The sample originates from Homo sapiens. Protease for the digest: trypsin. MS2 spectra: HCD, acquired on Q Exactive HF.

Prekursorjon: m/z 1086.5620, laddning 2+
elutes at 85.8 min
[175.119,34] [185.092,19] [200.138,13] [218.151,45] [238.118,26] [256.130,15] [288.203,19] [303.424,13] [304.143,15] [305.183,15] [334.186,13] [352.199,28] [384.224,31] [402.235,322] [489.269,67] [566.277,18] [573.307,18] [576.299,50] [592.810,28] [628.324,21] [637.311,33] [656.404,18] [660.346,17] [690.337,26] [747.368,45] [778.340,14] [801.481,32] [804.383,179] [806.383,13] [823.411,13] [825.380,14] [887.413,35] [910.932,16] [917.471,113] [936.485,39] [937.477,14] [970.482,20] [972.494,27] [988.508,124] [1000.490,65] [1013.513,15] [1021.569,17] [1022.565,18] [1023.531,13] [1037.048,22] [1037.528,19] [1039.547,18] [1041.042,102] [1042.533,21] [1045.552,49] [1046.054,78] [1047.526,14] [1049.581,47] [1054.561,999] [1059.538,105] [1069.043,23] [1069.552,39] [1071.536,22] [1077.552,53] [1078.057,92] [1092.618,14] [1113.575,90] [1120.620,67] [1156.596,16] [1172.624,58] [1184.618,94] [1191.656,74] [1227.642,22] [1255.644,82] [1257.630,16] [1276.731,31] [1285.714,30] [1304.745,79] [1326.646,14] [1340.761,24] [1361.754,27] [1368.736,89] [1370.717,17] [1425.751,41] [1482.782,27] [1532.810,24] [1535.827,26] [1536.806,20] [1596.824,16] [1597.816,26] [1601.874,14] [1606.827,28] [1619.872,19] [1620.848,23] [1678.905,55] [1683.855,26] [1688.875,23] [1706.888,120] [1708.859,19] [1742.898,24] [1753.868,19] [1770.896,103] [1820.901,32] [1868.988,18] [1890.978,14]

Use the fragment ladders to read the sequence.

Precursor m/z = 1086.5620, charge = 2+, neutral mass = 2171.109 Da.

Beginning at water plus a proton (19.018), read the y ions from the C-terminus:
y2 218.151: +199.133 = maybe A + K; order not shown
y3 305.183: +87.032 = S
y4 402.235: +97.052 = P
y5 489.269: +87.034 = S
y6 576.299: +87.030 = S
y7 690.337: +114.038 = N
y8 747.368: +57.031 = G
y9 804.383: +57.015 = G
y10 917.471: +113.088 = L/I
y11 988.508: +71.037 = A
y12 1059.538: +71.030 = A
y13 1172.624: +113.086 = L/I
y14 1285.714: +113.090 = L/I
y16 1535.827: +250.113 = maybe S + Y; order not shown
y(n) 1868.988: +333.161 = maybe F + W; order not shown
Gap between the last y ion and the whole peptide (MH+): 303.13 = maybe M(+15.99) + R; order not shown

Stepping through the b ions from the N-terminus, beginning from a proton (1.007):
b2 304.143: +303.136 = maybe M(+15.99) + R; order not shown
b4 566.277: +262.134 = maybe V + Y; order not shown
b5 637.311: +71.034 = A
b7 887.413: +250.102 = maybe S + Y; order not shown
b8 1000.490: +113.077 = L/I
b9 1113.575: +113.085 = L/I
b10 1184.618: +71.043 = A
b11 1255.644: +71.026 = A
b12 1368.736: +113.092 = L/I
b13 1425.751: +57.015 = G
b14 1482.782: +57.031 = G
b15 1596.824: +114.042 = N
b16 1683.855: +87.031 = S
b17 1770.896: +87.041 = S

Reading, N- to C-terminus: [303.136][262.134]A[250.102]LLAALGGNSSPS[199.133] (unresolved stretches are given as masses). Leu and Ile weigh the same, so both are written L.

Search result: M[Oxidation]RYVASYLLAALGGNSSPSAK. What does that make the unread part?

M[Oxidation]R accounts for the 303.136 gap (calc. 303.137).
YV accounts for the 262.134 gap (calc. 262.132).
SY accounts for the 250.102 gap (calc. 250.095).
AK accounts for the 199.133 gap (calc. 199.132).
The whole peptide comes to 2171.104 Da, against 2171.109 measured.

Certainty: 99%
Interpreted peaks:
p-CH4SO++	1054.561
y4	402.235
y9	804.383
y11	988.508
b17-CH4SO	1706.888
y10	917.471
y12	1059.538
b17	1770.896
b10	1184.618
p-NH3++	1078.057
b9	1113.575
b12	1368.736
b11	1255.644
b12-CH4SO	1304.745
b11-CH4SO	1191.656
b10-CH4SO	1120.620
y5	489.269
b8	1000.490
y13	1172.624
p-H2O++	1077.552
y6	576.299
b9-CH4SO	1049.581
y8	747.368
y2	218.151
b13	1425.751
b7	887.413
b5	637.311
y4-H2O	384.224
y14	1285.714
y17	1606.827
b10++	592.810
a8	972.494
b13-CH4SO	1361.754
b14	1482.782
b15 isotope	1597.816
int. PSA-H2O	238.118
y7	690.337
y16	1535.827
b16	1683.855
a17	1742.898
y18-NH3	1688.875
b11++	628.324
y12-NH3	1042.533
y11-H2O	970.482
b17-NH3	1753.868
int. SP	185.092
y19	1868.988
b4	566.277
b6-CH4SO	660.346
b15	1596.824
b20++	1013.513
int. PSA	256.130
b2	304.143
y3	305.183
b19-CH4SO	1890.978
b7-CH4SO	823.411
y2-H2O	200.138